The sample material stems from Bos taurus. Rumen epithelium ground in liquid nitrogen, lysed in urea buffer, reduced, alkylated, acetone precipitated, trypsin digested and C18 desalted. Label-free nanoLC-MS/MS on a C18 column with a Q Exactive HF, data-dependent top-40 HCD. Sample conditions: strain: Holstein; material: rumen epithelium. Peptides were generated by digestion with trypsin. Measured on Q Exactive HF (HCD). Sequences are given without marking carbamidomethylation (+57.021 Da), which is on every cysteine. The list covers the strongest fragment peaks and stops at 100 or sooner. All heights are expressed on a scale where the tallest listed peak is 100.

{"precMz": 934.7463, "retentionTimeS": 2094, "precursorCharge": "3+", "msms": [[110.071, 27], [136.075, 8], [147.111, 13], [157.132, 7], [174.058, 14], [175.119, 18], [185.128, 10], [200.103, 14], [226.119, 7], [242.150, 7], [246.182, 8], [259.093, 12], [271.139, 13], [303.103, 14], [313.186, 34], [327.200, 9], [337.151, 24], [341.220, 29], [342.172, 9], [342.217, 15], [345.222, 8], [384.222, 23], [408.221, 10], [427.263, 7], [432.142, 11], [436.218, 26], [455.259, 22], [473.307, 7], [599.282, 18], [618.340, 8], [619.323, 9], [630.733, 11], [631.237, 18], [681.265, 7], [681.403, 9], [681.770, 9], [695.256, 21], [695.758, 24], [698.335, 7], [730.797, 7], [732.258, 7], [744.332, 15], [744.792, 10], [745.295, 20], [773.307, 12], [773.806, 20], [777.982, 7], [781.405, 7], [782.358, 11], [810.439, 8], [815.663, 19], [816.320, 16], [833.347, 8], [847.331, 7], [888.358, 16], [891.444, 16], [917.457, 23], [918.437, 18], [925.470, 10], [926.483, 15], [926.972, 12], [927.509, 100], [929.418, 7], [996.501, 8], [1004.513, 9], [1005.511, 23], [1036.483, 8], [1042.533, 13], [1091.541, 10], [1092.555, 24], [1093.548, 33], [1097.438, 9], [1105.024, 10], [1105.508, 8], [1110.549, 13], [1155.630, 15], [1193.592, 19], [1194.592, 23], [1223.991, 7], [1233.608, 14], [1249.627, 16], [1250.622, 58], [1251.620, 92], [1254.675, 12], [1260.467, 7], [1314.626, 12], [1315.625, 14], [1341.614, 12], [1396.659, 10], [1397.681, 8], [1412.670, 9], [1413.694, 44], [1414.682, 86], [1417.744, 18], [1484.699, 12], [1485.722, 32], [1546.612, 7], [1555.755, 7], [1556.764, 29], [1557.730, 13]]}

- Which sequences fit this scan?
  (ac)-MEEYHRPCDEVGFNADEAHNIVK (0.99)

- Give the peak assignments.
  147.11,y1
246.18,y2
473.31,y4
681.40,y6
810.44,y7
925.47,y8
996.50,y9
1110.55,y10
1314.63,y12
1413.69,y13
174.06,b1
303.10,b2
432.14,b3
732.26,b5
888.36,b6
1260.47,b9
630.73,b9(2+)
695.26,b10(2+)
744.79,b11(2+)
773.31,b12(2+)
1092.56,y10-18
1093.55,y10-17
1396.66,y13-17
698.34,y13-18(2+)
327.20,int(NIV)
110.07,imm(H)
136.08,imm(Y)
695.76,b10(2+) M+1
773.81,b12(2+) M+1
1315.63,y12 M+1
Likely also present: ALQAAYGTSAPSMTSAALR/2 at m/z 933.97, with y1 175.12, b2 185.13, b3 313.19, b4 384.22, b5 455.26, y10 1004.51, y11 1091.54, y14 1412.67